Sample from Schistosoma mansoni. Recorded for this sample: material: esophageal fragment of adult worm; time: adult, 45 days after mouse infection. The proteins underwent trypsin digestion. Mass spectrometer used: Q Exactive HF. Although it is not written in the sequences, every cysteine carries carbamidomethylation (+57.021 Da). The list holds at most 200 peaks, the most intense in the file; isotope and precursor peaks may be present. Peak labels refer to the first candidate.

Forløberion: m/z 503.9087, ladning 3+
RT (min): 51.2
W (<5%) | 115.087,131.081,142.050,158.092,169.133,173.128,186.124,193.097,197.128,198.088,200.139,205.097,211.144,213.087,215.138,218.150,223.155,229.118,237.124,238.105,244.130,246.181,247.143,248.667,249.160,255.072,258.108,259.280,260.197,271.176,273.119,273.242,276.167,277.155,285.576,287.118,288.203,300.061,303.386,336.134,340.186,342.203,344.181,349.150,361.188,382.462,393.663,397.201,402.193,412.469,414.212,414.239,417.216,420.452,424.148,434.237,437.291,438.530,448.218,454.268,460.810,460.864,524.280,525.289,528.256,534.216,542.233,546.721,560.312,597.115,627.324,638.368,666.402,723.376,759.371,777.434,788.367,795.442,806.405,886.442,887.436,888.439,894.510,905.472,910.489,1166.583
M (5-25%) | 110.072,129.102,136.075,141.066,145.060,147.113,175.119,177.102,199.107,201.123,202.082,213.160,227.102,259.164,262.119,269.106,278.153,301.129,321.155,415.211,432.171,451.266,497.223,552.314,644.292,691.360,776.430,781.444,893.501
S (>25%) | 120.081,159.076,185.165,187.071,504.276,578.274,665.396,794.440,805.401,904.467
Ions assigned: [(147.113, "y1+"), (278.153, "y2+"), (415.211, "y3+"), (578.274, "y4+"), (691.360, "y5+"), (805.401, "y6+"), (904.467, "y7+"), (187.071, "b2+"), (258.108, "b3+"), (129.102, "y1-H2O+"), (397.201, "y3-H2O+"), (788.367, "y6-NH3+"), (159.076, "a2+"), (145.060, "internal-SG"), (177.102, "internal-GF-CO"), (202.082, "internal-SGG"), (205.097, "internal-GF"), (247.143, "internal-FV"), (249.160, "internal-LY-CO"), (262.119, "internal-GGF"), (269.106, "internal-HM"), (273.119, "internal-ASGG"), (277.155, "internal-LY"), (301.129, "internal-YH"), (349.150, "internal-SGGF"), (361.188, "internal-FVN"), (414.212, "internal-LYH"), (432.171, "internal-YHM"), (528.256, "internal-NLYH"), (110.072, "immonium H"), (120.081, "immonium F"), (136.075, "immonium Y"), (806.405, "y6+ M+1"), (905.472, "y7+ M+1")]
Rank 1: DAASGGFVNLYHMK, very high
Mods: none
Calculated monoisotopic mass: 1508.7082 Da
Intensity explained: 49%
Bonds covered: 9 of 13
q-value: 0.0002
Protein match: Proteasome subunit beta (A0A5K4F079)
Position in protein: 229-242
Protein's organism: Schistosoma mansoni
Order not shown by the fragments: D1-A2, S4-F7
Further peaks fit a co-eluting peptide: IVELTYLR [z=2] - y1+ 175.119, b2+ 213.160, y2+ 288.203, b3+ 342.203, y3+ 451.266, y4+ 552.314, y5+ 665.396, y6+ 794.440, y7+ 893.501